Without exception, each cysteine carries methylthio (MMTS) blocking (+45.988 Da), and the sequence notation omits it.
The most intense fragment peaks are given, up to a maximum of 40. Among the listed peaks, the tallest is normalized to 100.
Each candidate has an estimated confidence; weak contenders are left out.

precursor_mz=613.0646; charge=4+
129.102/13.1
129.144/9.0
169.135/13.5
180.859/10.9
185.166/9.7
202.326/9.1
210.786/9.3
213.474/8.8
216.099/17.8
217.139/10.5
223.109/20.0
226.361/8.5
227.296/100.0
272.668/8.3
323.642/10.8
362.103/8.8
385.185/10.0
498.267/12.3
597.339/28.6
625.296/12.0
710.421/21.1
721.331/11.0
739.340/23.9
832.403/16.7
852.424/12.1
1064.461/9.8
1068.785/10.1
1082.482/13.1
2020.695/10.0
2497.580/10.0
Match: AGQQLVIVSQVLMDDINTGYER
P(correct): 90%
Alternative assignments: n/a
Calculated mass: 2448.2319 Da | Precursor mass error: -1.1 ppm | Backbone bonds with an ion: 8 of 21 | Measured neutral mass: 2448.229 Da | Order not fixed by the main ion series: A1-Q4, V8-M13, T18-R22
Ions assigned:
129.102/13.1 none
129.144/9.0 none
169.135/13.5 none
180.859/10.9 none
185.166/9.7 none
202.326/9.1 none
210.786/9.3 none
213.474/8.8 none
216.099/17.8 none
217.139/10.5 none
223.109/20.0 none
226.361/8.5 none
227.296/100.0 none
272.668/8.3 none
323.642/10.8 none
362.103/8.8 int. MDD
385.185/10.0 b4
498.267/12.3 b5
597.339/28.6 b6
625.296/12.0 y5
710.421/21.1 b7
721.331/11.0 y6-H2O
739.340/23.9 y6
832.403/16.7 none
852.424/12.1 y7
1064.461/9.8 y9-H2O
1068.785/10.1 none
1082.482/13.1 y9
2020.695/10.0 none
2497.580/10.0 none

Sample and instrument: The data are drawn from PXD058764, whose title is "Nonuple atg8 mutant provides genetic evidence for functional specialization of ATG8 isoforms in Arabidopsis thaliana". This sample is of Arabidopsis thaliana origin. Sample details: strain: Col-0; material: seedlings, 7-day-old; extract: streptavidin pull-down of biotinylated proteins, on-bead trypsin digest. The sample was digested using trypsin. The instrument was Orbitrap Exploris 480, and the fragmentation method was HCD.